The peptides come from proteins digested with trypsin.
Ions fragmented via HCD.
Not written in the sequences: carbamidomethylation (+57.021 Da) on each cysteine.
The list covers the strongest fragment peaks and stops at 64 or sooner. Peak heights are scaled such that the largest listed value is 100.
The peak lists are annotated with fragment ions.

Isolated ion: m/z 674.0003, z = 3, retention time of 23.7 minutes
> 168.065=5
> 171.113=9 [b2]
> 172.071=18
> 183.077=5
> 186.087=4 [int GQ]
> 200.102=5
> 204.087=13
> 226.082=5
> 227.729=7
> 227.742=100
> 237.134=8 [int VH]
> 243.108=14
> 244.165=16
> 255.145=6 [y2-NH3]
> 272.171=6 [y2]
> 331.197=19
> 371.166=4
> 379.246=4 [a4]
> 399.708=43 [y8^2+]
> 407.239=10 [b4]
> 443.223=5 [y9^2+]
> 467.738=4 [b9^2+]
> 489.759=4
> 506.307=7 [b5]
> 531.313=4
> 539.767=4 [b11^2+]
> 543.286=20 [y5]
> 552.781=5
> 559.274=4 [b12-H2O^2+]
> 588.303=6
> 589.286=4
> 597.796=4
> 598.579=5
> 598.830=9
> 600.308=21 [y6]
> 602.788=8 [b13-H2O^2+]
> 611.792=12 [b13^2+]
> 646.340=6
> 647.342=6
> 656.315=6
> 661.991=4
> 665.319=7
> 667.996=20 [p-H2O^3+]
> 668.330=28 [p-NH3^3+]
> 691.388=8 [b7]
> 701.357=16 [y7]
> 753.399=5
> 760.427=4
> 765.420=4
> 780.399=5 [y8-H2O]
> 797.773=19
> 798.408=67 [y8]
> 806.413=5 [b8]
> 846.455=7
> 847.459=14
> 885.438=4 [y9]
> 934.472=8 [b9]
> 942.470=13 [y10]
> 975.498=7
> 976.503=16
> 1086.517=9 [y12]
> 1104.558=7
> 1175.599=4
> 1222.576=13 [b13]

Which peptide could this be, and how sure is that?
GLVHVGQDQGSGSPTGPSSPR
P(correct): 0.99
Alternatives: n/a

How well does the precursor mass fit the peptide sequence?
We calculate m/z 673.9996, so the error is +1.0 ppm.

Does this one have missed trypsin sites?
Missed cleavages: none.

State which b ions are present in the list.
b2, b4, b5, b7, b8, b9, b11 and b13.

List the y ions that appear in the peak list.
y2, y5, y6, y7, y8, y9, y10 and y12.